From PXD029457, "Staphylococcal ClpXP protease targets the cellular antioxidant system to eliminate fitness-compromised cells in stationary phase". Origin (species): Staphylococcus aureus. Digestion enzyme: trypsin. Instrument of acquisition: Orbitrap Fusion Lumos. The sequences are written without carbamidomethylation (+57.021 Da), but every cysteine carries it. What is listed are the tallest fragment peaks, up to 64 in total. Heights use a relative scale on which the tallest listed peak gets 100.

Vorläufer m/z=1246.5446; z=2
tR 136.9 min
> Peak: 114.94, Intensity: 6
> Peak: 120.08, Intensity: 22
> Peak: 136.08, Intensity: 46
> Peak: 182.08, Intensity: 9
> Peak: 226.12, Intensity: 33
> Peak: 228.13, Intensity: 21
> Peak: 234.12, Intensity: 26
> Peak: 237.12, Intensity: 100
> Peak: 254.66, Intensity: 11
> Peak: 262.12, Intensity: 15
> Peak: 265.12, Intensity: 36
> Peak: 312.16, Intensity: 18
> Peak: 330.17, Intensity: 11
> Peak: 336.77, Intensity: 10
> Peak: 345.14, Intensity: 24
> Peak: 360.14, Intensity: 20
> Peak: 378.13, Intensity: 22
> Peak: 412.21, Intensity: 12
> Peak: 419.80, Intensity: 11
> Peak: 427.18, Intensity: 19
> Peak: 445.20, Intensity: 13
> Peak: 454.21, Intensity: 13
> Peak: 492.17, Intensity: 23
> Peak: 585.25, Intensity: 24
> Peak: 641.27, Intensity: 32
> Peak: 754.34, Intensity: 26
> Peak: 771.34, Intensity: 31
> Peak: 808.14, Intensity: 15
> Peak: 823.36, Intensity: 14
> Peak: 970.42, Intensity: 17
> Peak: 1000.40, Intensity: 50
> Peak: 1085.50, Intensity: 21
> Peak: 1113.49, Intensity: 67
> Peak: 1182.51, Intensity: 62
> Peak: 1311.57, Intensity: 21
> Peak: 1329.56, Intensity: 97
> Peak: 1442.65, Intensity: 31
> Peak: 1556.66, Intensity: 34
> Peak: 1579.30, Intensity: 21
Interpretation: MPMPQWGGDLSELNFDDITYY
Confidence: secure
Could also be: none in contention
Error: +1.4 ppm | Cleavages seen: 9 of 20 | Protein's organism: Staphylococcus aureus | Cleavage: one end was not made by the enzyme | Stretches of unproven order: M1-M3, P4-Q5, G7-D9, S11-E12, N14-T19
Peak annotations: imm F (120.08), imm Y (136.08), y(1) (182.08), internal PQ (226.12), internal LN (228.13), internal NF-CO (234.12), internal TY-CO (237.12), internal NF (262.12), internal TY (265.12), internal LSE-H2O (312.16), internal LSE (330.17), y(2) (345.14), b(3) (360.14), internal FDD (378.13), internal NFDD (492.17), b(5) (585.25), internal PQWGGD (641.27), b(6) (771.34), b(9) (1000.40), a(10) (1085.50), b(10) (1113.49), b(11)-H2O (1182.51), b(12) (1329.56), b(13) (1442.65)